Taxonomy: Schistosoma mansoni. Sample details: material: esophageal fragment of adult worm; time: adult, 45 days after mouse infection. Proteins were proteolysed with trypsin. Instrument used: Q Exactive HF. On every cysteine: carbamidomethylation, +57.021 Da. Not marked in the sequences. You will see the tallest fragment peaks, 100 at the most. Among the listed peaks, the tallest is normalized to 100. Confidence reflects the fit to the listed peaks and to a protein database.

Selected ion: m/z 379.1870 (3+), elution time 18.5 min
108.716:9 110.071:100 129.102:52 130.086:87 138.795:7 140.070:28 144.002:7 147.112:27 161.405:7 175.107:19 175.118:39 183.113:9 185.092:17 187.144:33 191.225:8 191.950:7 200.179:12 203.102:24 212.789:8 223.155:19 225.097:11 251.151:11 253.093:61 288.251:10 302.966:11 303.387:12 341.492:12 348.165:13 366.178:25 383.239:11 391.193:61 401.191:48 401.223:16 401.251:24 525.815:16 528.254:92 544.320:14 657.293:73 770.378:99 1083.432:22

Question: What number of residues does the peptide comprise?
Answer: The peptide has 9 residues.

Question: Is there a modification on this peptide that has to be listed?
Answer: No, nothing to report.

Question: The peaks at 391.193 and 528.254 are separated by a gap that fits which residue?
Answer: It works out to 137.061, which fits histidine (H) (residue mass 137.059).

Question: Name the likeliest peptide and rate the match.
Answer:
1. LDHLEHSER [0.99]

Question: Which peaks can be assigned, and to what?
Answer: 175.118 y1 | 391.193 y3 | 528.254 y4 | 657.293 y5 | 770.378 y6 | 341.492 y8^3 | 366.178 b3 | 348.165 b3-H2O | 223.155 int(HL-CO) | 225.097 int(HS) | 251.151 int(HL) | 253.093 int(DH) | 110.071 immonium H